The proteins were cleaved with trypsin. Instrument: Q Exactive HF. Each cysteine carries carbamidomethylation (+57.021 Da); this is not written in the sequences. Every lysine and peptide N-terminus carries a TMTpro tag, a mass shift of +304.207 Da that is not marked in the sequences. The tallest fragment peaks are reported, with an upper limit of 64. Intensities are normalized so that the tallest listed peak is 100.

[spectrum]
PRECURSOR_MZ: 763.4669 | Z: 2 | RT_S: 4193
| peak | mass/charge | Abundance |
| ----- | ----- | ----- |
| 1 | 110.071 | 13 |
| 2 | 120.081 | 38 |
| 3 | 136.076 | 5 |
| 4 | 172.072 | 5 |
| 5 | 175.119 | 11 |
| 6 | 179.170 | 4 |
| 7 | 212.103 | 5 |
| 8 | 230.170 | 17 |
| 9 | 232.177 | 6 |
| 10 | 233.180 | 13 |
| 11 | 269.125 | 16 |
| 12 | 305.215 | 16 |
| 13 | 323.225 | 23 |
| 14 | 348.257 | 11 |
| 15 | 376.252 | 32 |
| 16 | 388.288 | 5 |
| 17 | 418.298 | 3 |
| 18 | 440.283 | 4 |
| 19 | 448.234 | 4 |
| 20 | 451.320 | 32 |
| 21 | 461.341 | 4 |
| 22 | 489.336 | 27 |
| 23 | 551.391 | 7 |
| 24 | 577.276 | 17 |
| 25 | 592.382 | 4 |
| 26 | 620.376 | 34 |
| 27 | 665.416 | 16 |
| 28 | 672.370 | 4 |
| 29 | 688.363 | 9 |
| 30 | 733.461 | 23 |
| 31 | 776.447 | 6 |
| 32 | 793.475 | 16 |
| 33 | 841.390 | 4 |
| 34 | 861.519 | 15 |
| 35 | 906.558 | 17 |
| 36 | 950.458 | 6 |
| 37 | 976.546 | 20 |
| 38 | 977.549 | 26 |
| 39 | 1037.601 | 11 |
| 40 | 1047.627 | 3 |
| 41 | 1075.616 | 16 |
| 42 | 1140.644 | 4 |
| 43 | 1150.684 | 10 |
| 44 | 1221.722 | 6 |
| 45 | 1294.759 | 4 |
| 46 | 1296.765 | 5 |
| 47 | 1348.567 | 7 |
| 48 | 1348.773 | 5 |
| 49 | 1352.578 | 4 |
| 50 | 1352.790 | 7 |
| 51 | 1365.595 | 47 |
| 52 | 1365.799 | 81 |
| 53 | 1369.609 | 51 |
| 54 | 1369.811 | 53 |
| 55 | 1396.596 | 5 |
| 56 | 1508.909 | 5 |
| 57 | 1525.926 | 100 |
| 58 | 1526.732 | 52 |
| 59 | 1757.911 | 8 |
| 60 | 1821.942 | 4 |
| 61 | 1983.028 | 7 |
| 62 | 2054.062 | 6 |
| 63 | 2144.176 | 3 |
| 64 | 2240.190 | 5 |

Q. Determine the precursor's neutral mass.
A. The neutral mass is 1524.919 Da, from (m/z − 1.00728) × 2.

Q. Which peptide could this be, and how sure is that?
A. ALMLQDVK
Match probability: 99%

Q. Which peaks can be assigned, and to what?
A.
m/z 451.320: y1
m/z 665.416: y3
m/z 793.475: y4
m/z 906.558: y5
m/z 1037.601: y6
m/z 1150.684: y7
m/z 376.252: b1
m/z 489.336: b2
m/z 620.376: b3
m/z 733.461: b4
m/z 861.519: b5
m/z 976.546: b6
m/z 1075.616: b7
m/z 776.447: y4-17
m/z 348.257: a1
m/z 461.341: a2
m/z 592.382: a3
m/z 1047.627: a7
m/z 1525.926: precursor
m/z 305.215: whole tag

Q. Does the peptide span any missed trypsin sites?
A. There are none.

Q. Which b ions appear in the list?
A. b1, b2, b3, b4, b5, b6 and b7.

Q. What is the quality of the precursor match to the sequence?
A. Calculated m/z 763.4670 implies an error of -0.2 ppm.